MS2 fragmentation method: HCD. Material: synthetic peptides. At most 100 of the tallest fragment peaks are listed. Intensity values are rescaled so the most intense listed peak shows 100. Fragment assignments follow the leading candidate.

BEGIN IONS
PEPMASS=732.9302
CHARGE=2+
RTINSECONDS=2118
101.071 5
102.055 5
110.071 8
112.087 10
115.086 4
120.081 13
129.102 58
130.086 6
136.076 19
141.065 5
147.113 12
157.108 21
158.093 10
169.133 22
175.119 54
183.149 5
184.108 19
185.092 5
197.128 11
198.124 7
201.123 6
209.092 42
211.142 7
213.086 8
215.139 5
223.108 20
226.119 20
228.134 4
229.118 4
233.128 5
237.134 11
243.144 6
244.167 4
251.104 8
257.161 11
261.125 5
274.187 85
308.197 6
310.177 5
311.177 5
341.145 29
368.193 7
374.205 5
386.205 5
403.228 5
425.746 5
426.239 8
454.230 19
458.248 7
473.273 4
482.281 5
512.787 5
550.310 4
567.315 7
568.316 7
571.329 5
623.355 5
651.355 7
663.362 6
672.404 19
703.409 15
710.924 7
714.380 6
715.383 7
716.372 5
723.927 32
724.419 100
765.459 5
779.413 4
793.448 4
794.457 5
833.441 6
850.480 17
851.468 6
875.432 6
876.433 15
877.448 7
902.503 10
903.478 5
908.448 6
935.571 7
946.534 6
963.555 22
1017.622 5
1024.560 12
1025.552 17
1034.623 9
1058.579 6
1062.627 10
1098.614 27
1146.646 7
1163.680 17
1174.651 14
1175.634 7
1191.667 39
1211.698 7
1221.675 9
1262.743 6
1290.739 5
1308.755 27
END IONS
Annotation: y1 +R = 175.119, y2 +V = 274.187, y3 +E = 403.228, y6 +GLV = 672.404, y8 +TE = 902.503, y10 +PV = 1098.614, y11 +L = 1211.698, y12 +P = 1308.755, b7 = 793.448, b8 +G = 850.480, b8^2+ = 425.746, b9 +L = 963.555, b9^2+ = 482.281, b10 +V = 1062.627, b11 +E = 1191.667, b12 +V = 1290.739, y1-18 = 157.108, y1-17 = 158.093, y2-17 = 257.161, y3-17 = 386.205, b2-17 = 237.134, b8-17 = 833.441, b9-17 = 946.534, b9-18^2+ = 473.273, b11-17 = 1174.651, a7 = 765.459, a9 = 935.571, a11 = 1163.680, a12 = 1262.743, precursor-18^2+ = 723.927, precursor-17^2+ = 724.419, internal PV-28 = 169.133, internal PL-28 = 183.149, internal PV = 197.128, internal VT = 201.123, internal PL = 211.142, internal VE = 229.118, internal PLP = 308.197, immonium E = 102.055, immonium R-17 = 112.087
Best hit: RPLPVTEGLVEVR, 99%
Modified residues: none
Formula: C65H113N19O19
Calculated monoisotopic mass: 1463.8460 Da
Intensity explained: 53%
Bond coverage: 10 of 12
Precursor neutral mass: 1463.846 Da